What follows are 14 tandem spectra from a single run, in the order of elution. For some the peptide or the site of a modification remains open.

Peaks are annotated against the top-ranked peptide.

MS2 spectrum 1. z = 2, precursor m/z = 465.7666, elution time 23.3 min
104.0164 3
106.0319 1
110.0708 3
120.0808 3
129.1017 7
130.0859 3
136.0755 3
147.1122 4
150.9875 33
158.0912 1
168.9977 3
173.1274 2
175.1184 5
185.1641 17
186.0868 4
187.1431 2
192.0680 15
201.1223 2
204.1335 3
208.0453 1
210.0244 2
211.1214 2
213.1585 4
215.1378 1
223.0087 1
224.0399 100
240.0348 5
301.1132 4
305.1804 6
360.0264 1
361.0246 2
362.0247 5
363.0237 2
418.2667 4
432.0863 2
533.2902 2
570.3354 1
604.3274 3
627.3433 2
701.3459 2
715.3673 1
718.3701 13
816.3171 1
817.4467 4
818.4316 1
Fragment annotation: 147.1122 is y1, 204.1335 is y2, 305.1804 is y3, 418.2667 is y4, 533.2902 is y5, 604.3274 is y6, 718.3701 is y7, 213.1585 is b2, 129.1017 is y1-H2O, 130.0859 is y1-NH3, 201.1223 is y4-NH3++, 701.3459 is y7-NH3, 185.1641 is a2, 301.1132 is internal-NAD
Top hit: IVNADITGK, probability 0.99
Monoisotopic mass: 929.5182 Da
Bonds covered: 7 of 8
Measured neutral mass: 929.519 Da

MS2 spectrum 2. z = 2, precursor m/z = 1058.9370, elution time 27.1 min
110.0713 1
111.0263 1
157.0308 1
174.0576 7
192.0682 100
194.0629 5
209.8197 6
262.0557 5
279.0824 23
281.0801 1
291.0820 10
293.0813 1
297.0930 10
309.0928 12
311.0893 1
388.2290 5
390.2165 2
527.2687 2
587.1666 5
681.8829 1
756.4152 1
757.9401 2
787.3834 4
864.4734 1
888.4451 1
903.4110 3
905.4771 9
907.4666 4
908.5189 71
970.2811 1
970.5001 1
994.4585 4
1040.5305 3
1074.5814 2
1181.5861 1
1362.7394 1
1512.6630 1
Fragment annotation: none made
Top hit: unidentified
Measured neutral mass: 2115.859 Da

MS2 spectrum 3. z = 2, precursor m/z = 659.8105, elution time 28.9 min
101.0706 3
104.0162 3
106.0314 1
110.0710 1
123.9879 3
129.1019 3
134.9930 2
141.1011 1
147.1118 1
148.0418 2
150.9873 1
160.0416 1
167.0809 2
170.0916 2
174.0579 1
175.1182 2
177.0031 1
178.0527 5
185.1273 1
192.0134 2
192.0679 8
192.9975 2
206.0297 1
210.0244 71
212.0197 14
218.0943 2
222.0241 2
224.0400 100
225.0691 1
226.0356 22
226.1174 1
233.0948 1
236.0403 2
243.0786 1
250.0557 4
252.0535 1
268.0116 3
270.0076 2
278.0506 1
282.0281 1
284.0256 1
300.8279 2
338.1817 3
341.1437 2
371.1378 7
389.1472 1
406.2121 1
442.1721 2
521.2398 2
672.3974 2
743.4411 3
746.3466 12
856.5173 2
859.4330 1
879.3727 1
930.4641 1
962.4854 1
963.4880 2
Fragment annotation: 147.1118 is y1, 406.2121 is y3, 521.2398 is y4, 746.3466 is y6, 859.4330 is y7, 930.4641 is y8, 389.1472 is b3, 129.1019 is y1-H2O, 243.0786 is b2-H2O, 371.1378 is b3-H2O, 442.1721 is b4-H2O, 233.0948 is a2, 101.0706 is imm Q
Top hit: EMQALPQDMQK, probability 0.90
Monoisotopic mass: 1317.6057 Da
Bonds covered: 6 of 10
Measured neutral mass: 1317.606 Da

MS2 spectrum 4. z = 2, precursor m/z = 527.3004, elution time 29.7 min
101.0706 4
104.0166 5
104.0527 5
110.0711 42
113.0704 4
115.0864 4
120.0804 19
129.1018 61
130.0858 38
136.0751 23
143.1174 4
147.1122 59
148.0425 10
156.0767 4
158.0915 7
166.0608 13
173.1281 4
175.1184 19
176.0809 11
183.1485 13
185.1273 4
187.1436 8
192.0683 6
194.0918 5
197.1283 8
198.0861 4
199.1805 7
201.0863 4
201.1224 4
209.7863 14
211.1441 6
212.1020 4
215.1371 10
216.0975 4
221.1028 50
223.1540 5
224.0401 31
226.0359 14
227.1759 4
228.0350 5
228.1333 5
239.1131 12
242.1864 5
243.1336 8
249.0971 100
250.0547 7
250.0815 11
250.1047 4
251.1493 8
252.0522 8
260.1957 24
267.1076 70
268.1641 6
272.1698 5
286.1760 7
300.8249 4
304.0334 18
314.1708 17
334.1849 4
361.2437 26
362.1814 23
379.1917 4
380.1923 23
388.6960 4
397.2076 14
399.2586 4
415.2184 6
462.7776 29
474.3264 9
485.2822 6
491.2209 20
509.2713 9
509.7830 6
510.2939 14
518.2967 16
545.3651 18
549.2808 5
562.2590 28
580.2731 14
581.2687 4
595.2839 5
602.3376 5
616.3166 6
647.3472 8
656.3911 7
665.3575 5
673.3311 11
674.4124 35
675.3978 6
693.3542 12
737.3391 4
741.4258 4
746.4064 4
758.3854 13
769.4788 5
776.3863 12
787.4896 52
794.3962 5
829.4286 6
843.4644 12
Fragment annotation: 147.1122 is y1, 260.1957 is y2, 361.2437 is y3, 474.3264 is y4, 545.3651 is y5, 674.4124 is y6, 787.4896 is y7, 462.7776 is y8++, 267.1076 is b2, 380.1923 is b3, 580.2731 is b5, 693.3542 is b6, 794.3962 is b7, 129.1018 is y1-H2O, 130.0858 is y1-NH3, 242.1864 is y2-H2O, 656.3911 is y6-H2O, 769.4788 is y7-H2O, 249.0971 is b2-H2O, 362.1814 is b3-H2O, 491.2209 is b4-H2O, 562.2590 is b5-H2O, 776.3863 is b7-H2O, 388.6960 is b7-H2O++, 239.1131 is a2, 665.3575 is a6, 518.2967 is p-H2O++, 185.1273 is internal-AL, 187.1436 is internal-LT-CO, 197.1283 is internal-LT-H2O, 201.0863 is internal-EA, 215.1371 is internal-LT, 223.1540 is internal-HL-CO, 243.1336 is internal-LE, 251.1493 is internal-HL, 268.1641 is internal-ALT-H2O, 286.1760 is internal-ALT, 314.1708 is internal-LEA, 399.2586 is internal-ALTL, 415.2184 is internal-EALT, 110.0711 is imm H
Top hit: EHLEALTLK, probability 0.99
Monoisotopic mass: 1052.5866 Da
Bonds covered: 8 of 8
Measured neutral mass: 1052.586 Da

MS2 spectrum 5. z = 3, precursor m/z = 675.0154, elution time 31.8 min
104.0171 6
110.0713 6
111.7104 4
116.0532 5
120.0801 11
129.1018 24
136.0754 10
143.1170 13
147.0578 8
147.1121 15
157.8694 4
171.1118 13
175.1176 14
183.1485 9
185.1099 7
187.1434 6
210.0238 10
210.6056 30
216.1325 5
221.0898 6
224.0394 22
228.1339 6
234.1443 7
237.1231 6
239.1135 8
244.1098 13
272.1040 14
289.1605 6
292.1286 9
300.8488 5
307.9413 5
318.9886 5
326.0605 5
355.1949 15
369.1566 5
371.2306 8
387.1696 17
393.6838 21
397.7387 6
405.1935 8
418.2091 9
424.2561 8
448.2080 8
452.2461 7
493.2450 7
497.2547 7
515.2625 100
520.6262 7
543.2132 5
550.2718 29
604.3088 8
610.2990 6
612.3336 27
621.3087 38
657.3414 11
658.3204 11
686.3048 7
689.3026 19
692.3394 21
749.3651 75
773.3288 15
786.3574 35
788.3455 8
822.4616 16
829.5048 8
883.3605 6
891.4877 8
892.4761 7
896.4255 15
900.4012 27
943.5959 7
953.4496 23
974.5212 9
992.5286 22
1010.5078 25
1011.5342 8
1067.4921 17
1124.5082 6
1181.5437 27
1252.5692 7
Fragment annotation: 147.1121 is y1, 418.2091 is y3, 515.2625 is y4, 689.3026 is y5, 786.3574 is y6, 393.6838 is y6++, 900.4012 is y7, 371.2306 is b3, 612.3336 is b6, 355.1949 is b7++, 822.4616 is b8, 129.1018 is y1-H2O, 497.2547 is y4-H2O, 891.4877 is b9-H2O, 892.4761 is b9-NH3, 992.5286 is b10-H2O, 369.1566 is internal-PC[+71.0371]P, 452.2461 is internal-PSGPI
Top hit: KLEPSGPISTINPC[+71.0371]PPC[+71.0371]K, probability 0.90
Measured neutral mass: 2022.024 Da

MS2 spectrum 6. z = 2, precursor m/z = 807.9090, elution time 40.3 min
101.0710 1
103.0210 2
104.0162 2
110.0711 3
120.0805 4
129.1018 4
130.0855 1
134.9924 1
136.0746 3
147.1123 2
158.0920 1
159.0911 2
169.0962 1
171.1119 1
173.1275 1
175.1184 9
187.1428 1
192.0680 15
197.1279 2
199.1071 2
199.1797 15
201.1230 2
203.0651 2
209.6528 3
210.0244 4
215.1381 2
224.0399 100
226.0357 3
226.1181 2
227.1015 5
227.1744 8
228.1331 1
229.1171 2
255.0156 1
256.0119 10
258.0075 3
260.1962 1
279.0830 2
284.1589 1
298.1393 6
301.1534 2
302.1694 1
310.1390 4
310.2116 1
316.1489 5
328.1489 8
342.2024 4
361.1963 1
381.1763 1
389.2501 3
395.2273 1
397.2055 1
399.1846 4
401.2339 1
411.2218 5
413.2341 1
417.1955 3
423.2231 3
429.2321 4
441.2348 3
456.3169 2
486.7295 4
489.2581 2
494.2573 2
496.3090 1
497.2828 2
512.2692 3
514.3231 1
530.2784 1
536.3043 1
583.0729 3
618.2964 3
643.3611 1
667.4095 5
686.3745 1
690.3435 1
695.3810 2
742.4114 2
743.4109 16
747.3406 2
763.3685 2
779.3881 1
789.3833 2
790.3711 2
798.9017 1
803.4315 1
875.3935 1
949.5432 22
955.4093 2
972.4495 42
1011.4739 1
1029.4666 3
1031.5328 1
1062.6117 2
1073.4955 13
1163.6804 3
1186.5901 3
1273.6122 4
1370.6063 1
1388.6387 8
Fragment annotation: 175.1184 is y1, 361.1963 is y2, 489.2581 is y3, 618.2964 is y4, 747.3406 is y5, 875.3935 is y6, 972.4495 is y7, 486.7295 is y7++, 1073.4955 is y8, 1186.5901 is y9, 1273.6122 is y10, 1388.6387 is y11, 227.1744 is b2, 342.2024 is b3, 429.2321 is b4, 643.3611 is b6, 158.0920 is y1-NH3, 411.2218 is b4-H2O, 199.1797 is a2, 798.9017 is p-H2O++, 284.1589 is internal-SLT-H2O, 298.1393 is internal-IDS-H2O, 302.1694 is internal-SLT, 316.1489 is internal-IDS, 417.1955 is internal-DSLT, 101.0710 is imm Q, 159.0911 is imm W
Top hit: LIDSLTPQEEQWR, probability 0.99
Monoisotopic mass: 1613.8049 Da
Bonds covered: 11 of 12
Measured neutral mass: 1613.803 Da

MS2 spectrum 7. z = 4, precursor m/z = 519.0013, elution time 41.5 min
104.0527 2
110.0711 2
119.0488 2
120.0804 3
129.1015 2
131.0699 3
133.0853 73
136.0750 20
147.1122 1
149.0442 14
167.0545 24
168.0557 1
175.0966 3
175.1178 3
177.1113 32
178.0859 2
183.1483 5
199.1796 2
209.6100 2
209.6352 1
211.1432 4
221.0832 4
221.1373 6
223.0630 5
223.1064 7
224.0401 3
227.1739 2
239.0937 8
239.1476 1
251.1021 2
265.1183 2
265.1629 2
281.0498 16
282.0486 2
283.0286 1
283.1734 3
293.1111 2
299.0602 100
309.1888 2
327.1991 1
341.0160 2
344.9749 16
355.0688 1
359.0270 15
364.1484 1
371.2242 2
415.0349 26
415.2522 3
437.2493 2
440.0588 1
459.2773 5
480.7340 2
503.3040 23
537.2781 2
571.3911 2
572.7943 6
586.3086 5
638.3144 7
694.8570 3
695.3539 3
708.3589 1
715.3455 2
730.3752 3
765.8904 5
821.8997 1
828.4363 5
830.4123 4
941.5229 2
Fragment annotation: 175.1178 is y1, 437.2493 is y3, 480.7340 is y7++, 537.2781 is y8++, 572.7943 is y9++, 638.3144 is y10++, 694.8570 is y11++, 730.3752 is y12++, 765.8904 is y13++, 830.4123 is y14++, 251.1021 is b2, 821.8997 is y14-NH3++, 223.1064 is a2, 104.0527 is imm M, 110.0711 is imm H, 136.0750 is imm Y, 695.3539 is y11++ isotope
Top hit: YSYEAALMALHDRDVYR, probability 0.90
Monoisotopic mass: 2071.9786 Da
Bonds covered: 11 of 16
Measured neutral mass: 2071.976 Da

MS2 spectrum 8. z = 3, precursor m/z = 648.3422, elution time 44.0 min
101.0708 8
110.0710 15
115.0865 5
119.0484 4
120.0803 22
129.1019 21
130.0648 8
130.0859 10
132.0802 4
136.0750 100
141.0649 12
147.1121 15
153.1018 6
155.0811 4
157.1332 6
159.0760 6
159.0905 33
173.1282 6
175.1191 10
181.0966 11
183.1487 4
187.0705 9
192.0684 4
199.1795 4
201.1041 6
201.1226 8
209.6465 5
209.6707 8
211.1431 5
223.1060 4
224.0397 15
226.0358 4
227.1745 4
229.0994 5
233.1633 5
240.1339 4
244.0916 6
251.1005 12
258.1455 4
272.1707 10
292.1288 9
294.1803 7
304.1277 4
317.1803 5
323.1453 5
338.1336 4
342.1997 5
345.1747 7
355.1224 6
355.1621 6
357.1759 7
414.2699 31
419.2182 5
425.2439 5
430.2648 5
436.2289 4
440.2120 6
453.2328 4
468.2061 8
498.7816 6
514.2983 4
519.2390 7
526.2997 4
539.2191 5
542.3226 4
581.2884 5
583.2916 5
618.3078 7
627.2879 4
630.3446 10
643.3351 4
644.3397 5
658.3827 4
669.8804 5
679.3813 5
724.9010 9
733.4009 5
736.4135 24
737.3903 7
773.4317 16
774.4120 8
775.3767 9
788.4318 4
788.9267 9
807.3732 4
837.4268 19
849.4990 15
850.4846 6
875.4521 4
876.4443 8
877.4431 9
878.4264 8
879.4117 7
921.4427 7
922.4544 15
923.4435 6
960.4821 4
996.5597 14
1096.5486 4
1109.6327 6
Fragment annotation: 147.1121 is y1, 414.2699 is y4, 542.3226 is y5, 679.3813 is y6, 736.4135 is y7, 849.4990 is y8, 425.2439 is y8++, 996.5597 is y9, 498.7816 is y9++, 1109.6327 is y10, 733.4009 is y13++, 187.0705 is b2, 129.1019 is y1-H2O, 130.0859 is y1-NH3, 724.9010 is y13-NH3++, 788.4318 is y14-H2O++, 788.9267 is y14-NH3++, 159.0760 is a2, 323.1453 is internal-GHQ, 342.1997 is internal-DLL, 357.1759 is internal-QDL, 436.2289 is internal-IGHQ, 101.0708 is imm Q, 110.0710 is imm H, 120.0803 is imm F, 136.0750 is imm Y
Top hit: ADYQQDLLFIGHQPGIK, probability 0.99
Monoisotopic mass: 1941.9949 Da
Bonds covered: 10 of 16
Measured neutral mass: 1942.005 Da

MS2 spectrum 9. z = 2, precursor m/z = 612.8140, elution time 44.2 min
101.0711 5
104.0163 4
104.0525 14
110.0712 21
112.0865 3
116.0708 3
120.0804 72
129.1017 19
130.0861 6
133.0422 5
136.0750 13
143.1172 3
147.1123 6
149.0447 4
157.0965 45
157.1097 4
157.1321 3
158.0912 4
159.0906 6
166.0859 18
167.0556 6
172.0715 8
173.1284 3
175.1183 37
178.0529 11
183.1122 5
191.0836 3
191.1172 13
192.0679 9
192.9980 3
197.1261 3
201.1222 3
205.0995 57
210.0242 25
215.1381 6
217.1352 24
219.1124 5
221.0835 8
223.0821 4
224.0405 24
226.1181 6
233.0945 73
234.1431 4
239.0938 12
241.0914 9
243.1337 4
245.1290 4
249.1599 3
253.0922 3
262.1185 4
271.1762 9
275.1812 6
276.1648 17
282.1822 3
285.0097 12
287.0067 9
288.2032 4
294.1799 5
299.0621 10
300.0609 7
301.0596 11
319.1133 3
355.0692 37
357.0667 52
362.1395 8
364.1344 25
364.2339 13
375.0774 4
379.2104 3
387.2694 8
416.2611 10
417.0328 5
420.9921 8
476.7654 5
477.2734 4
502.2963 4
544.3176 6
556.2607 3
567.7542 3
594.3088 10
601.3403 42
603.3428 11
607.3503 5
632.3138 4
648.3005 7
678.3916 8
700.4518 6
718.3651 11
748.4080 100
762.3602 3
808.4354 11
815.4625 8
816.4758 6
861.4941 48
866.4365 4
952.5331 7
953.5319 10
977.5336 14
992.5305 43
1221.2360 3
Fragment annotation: 175.1183 is y1, 288.2032 is y2, 416.2611 is y4, 544.3176 is y5, 601.3403 is y6, 748.4080 is y7, 861.4941 is y8, 992.5305 is y9, 233.0945 is b2, 364.1344 is b3, 157.1097 is y1-H2O, 158.0912 is y1-NH3, 271.1762 is y2-NH3, 205.0995 is a2, 217.1352 is internal-MI-CO, 245.1290 is internal-MI, 101.0711 is imm Q, 104.0525 is imm M, 112.0865 is imm R-NH3, 120.0804 is imm F
Top hit: TMMIFGQGAIR, probability 0.99
Monoisotopic mass: 1223.6155 Da
Bonds covered: 8 of 10
Measured neutral mass: 1223.613 Da

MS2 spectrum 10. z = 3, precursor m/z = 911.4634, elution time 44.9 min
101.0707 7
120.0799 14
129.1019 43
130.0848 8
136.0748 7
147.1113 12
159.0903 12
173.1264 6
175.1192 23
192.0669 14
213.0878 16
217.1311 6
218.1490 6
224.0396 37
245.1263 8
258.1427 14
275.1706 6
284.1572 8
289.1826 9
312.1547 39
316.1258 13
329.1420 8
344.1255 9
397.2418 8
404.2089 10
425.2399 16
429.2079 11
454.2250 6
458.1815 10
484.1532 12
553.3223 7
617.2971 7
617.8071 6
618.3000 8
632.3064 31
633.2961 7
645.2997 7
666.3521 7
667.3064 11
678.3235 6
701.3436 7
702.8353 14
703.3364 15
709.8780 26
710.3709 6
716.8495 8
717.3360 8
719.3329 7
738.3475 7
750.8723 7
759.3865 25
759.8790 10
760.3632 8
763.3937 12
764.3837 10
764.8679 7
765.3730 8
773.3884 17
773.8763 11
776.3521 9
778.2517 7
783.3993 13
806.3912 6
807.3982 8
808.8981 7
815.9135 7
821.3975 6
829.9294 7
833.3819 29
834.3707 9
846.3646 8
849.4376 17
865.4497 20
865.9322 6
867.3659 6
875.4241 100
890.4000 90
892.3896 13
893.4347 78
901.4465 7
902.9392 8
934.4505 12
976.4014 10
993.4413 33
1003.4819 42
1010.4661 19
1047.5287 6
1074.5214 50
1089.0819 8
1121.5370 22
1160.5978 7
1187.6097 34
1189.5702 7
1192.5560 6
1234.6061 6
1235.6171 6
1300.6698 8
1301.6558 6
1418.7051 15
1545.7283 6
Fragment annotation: 147.1113 is y1, 218.1490 is y2, 289.1826 is y3, 404.2089 is y4, 632.3064 is y6, 719.3329 is y7, 776.3521 is y8, 833.3819 is y9, 890.4000 is y10, 1003.4819 is y11, 1074.5214 is y12, 1187.6097 is y13, 1300.6698 is y14, 645.2997 is b6, 846.3646 is b8, 993.4413 is b9, 1121.5370 is b10, 667.3064 is b12++, 716.8495 is b13++, 773.3884 is b14++, 829.9294 is b15++, 865.4497 is b16++, 129.1019 is y1-H2O, 130.0848 is y1-NH3, 120.0799 is b3-H2O++, 976.4014 is b9-NH3, 764.3837 is b14-H2O++, 764.8679 is b14-NH3++, 312.1547 is internal-PDV, 329.1420 is internal-AEQ, 344.1255 is internal-PMD, 425.2399 is internal-PDVI, 101.0707 is imm Q, 765.3730 is b14-NH3++ isotope
Top hit: KGAEQMNSFKPDVIIALGGGSPMDAAK, probability 0.99
Monoisotopic mass: 2731.3673 Da
Bonds covered: 18 of 26
Measured neutral mass: 2731.368 Da

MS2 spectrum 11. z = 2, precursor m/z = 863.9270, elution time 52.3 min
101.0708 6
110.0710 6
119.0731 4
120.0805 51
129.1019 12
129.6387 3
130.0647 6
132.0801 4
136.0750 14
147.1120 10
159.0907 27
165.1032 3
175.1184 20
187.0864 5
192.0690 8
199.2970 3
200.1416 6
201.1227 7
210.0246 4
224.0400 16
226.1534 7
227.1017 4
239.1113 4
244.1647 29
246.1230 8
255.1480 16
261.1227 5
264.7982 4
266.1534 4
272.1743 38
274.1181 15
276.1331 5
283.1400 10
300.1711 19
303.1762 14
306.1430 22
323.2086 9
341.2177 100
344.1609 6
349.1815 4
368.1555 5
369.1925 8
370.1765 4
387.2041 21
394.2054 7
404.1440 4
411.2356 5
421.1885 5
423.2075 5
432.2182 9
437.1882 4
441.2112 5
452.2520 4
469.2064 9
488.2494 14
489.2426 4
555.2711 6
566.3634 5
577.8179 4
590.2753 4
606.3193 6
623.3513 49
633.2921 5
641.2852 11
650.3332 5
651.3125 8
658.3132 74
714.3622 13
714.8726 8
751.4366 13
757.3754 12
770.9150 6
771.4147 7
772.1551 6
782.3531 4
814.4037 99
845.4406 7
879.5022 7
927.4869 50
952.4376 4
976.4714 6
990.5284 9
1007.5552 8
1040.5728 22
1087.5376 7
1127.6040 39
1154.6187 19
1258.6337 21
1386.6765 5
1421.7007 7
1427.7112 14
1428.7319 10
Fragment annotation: 175.1184 is y1, 303.1762 is y2, 432.2182 is y3, 658.3132 is y5, 757.3754 is y6, 814.4037 is y7, 927.4869 is y8, 1040.5728 is y9, 1127.6040 is y10, 1258.6337 is y11, 1421.7007 is y12, 306.1430 is b3, 469.2064 is b4, 641.2852 is y5-NH3, 782.3531 is b7-H2O, 441.2112 is a4, 101.0708 is imm Q, 120.0805 is imm F, 136.0750 is imm Y
Top hit: TGFYMSLIGVPEEQR, probability 0.99
Monoisotopic mass: 1725.8396 Da
Bonds covered: 11 of 14
Measured neutral mass: 1725.839 Da

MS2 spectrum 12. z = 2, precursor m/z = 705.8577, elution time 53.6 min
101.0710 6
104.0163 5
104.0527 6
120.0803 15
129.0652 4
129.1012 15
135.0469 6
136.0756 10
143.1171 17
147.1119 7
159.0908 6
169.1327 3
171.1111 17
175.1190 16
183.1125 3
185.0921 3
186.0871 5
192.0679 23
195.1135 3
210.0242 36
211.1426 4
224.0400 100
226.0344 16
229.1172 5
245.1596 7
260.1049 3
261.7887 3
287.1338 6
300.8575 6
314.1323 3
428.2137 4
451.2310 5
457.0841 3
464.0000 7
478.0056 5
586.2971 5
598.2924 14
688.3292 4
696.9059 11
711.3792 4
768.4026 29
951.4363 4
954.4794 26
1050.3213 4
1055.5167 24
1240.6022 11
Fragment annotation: 175.1190 is y1, 451.2310 is y3, 598.2924 is y4, 711.3792 is y5, 768.4026 is y6, 954.4794 is y7, 1055.5167 is y8, 1240.6022 is y10, 171.1111 is b2, 287.1338 is y2-NH3, 143.1171 is a2, 101.0710 is imm Q, 120.0803 is imm F, 159.0908 is imm W
Top hit: VAGQTWGLFFER, probability 0.90
Monoisotopic mass: 1409.7092 Da
Bonds covered: 8 of 11
Measured neutral mass: 1409.701 Da

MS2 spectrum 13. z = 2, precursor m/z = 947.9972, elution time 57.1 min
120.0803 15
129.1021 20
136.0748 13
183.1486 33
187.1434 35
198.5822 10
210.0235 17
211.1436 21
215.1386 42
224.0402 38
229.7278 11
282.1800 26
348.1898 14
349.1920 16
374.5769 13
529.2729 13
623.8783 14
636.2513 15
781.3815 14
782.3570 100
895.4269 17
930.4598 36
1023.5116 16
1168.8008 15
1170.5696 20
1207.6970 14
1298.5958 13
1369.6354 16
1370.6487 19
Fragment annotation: none made
Top hit: no confident match
Measured neutral mass: 1893.980 Da

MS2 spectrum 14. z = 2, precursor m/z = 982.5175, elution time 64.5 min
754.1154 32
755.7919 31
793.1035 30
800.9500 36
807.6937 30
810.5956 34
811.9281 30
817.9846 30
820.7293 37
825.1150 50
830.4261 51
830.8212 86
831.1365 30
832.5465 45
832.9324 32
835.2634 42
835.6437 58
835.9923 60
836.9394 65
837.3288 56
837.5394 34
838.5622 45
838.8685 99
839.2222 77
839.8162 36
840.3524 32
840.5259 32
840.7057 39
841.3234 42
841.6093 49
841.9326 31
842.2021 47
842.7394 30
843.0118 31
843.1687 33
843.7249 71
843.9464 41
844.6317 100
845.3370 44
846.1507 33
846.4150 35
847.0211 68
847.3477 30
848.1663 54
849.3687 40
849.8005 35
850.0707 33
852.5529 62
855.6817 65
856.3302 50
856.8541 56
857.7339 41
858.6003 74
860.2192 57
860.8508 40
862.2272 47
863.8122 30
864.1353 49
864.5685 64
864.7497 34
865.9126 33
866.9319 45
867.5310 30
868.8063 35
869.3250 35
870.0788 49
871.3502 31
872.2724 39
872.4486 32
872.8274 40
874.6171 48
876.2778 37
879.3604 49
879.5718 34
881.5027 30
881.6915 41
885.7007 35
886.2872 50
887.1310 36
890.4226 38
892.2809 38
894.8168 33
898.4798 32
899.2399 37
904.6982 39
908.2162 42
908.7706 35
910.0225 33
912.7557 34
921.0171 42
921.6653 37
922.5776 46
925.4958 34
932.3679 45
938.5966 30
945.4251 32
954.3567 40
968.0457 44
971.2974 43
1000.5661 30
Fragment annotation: none made
Top hit: no reliable match
Measured neutral mass: 1963.020 Da

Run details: The digesting enzyme was trypsin. Run on Q Exactive HF.